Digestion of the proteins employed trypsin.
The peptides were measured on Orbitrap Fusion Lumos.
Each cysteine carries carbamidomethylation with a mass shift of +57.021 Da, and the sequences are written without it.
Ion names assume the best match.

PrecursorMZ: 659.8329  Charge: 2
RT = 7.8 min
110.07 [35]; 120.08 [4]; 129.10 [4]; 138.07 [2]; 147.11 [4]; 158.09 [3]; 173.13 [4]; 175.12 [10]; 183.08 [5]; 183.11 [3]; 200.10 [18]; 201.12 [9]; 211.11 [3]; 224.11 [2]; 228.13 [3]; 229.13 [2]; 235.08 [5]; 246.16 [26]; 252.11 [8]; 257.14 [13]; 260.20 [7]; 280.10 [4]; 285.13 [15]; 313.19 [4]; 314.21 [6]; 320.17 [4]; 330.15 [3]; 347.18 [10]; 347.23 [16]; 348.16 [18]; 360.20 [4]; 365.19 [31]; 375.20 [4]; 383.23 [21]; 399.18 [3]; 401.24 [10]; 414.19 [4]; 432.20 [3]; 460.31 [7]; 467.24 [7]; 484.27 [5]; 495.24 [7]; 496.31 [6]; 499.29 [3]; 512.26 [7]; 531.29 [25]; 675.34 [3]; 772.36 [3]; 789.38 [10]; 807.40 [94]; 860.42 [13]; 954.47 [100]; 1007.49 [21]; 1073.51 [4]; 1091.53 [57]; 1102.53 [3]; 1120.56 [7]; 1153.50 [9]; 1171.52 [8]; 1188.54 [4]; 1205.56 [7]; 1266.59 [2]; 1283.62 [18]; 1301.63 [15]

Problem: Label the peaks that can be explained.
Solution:
- 175.12: y(1)
- 246.16: y(2)
- 375.20: y(3)
- 531.29: y(5)
- 807.40: y(7)
- 954.47: y(8)
- 1091.53: y(9)
- 1205.56: y(10)
- 228.13: b(2)
- 365.19: b(3)
- 512.26: b(4)
- 158.09: y(1)-NH3
- 229.13: y(2)-NH3
- 257.14: y(5)-H2O²⁺
- 789.38: y(7)-H2O
- 1188.54: y(10)-NH3
- 211.11: b(2)-NH3
- 347.18: b(3)-H2O
- 348.16: b(3)-NH3
- 495.24: b(4)-NH3
- 484.27: a(4)
- 224.11: NH-CO internal
- 252.11: NH internal
- 285.13: HF internal
- 399.18: NHF internal
- 432.20: HFF internal
- 110.07: H immonium
- 120.08: F immonium

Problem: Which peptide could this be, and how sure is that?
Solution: LNHFFEGVEAR 99%

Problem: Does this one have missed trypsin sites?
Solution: There are none.

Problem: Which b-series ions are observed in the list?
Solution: b2, b3 and b4.

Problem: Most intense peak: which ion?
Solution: The ion y(8) accounts for m/z 954.47: the last 8 residues (FFEGVEAR), charge 1+.